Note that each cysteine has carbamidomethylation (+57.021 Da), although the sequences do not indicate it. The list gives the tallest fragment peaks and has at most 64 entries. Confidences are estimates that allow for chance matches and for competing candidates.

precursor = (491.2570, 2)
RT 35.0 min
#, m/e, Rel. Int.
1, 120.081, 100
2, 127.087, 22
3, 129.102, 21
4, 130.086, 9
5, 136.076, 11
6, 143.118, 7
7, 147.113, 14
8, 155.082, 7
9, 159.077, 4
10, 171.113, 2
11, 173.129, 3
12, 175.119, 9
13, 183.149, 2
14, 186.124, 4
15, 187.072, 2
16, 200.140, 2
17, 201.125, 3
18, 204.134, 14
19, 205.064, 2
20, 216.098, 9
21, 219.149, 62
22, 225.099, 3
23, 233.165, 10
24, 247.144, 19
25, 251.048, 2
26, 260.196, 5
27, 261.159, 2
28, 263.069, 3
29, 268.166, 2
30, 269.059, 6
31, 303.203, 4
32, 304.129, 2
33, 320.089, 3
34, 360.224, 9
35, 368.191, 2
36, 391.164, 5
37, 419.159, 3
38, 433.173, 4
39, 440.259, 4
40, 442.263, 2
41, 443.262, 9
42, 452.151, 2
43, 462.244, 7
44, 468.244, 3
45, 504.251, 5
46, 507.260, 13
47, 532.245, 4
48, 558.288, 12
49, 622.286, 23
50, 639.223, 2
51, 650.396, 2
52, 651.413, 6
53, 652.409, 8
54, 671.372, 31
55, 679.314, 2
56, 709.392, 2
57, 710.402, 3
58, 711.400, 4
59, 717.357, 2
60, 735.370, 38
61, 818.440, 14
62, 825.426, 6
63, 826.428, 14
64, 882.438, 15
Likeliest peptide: no reliable match

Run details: Conditions of this sample: organism: Metallosphaera javensis; material: whole cells; treatment: none (host monoculture). Protein digestion was performed with trypsin. Spectra from Orbitrap Exploris 480, fragmentation method HCD.